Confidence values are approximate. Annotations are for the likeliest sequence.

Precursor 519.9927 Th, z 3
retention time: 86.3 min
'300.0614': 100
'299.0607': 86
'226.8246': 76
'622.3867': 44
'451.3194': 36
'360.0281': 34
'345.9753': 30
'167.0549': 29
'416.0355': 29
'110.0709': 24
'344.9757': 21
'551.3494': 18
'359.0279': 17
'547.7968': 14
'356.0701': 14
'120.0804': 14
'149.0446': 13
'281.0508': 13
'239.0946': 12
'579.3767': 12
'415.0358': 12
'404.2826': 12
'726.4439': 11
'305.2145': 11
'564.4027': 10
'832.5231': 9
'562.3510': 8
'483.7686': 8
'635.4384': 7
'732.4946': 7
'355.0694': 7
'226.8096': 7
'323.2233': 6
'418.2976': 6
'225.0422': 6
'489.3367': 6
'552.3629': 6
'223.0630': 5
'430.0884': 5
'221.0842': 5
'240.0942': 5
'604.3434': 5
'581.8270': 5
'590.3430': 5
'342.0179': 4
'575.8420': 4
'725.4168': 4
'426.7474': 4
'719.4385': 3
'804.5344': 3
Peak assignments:
- F immonium, 120.0804
- intact tag, 305.2145
- b1, 404.2826
- y1, 451.3194
- b2, 551.3494
- y2-NH3, 562.3510
- y2, 579.3767
- b3, 622.3867
- b4, 719.4385
- y3, 726.4439
- b5, 832.5231
Best hit: (tmtpro)-VFAPLFQK(tmtpro)
Estimated confidence: 99%
Modified residues: a TMTpro tag on the N-terminus and a TMTpro tag on K8; Elemental formula: C64[13C]14H122N12[15N]4O16; Monoisotopic mass: 1556.9576 Da; Mass error: -0.8 ppm; Backbone bonds with an ion: 7 of 7; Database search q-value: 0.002; Source protein: adenosine deaminase (add, Q6MHR4); Residues: 185-192; Species: Bdellovibrio bacteriovorus; Observed mass: 1556.956 Da; Stretches of unproven order: none

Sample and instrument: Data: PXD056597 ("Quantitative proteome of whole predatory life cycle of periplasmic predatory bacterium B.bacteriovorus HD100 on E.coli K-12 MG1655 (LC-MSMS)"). Organism(s): Bdellovibrio bacteriovorus HD100. Sample conditions: strain: HD100 and K-12 MG1655; material: cell pellet; genotype: wild type; medium: Ca/HEPES buffer. The peptides come from proteins digested with trypsin. Instrument of acquisition: Orbitrap Fusion Lumos.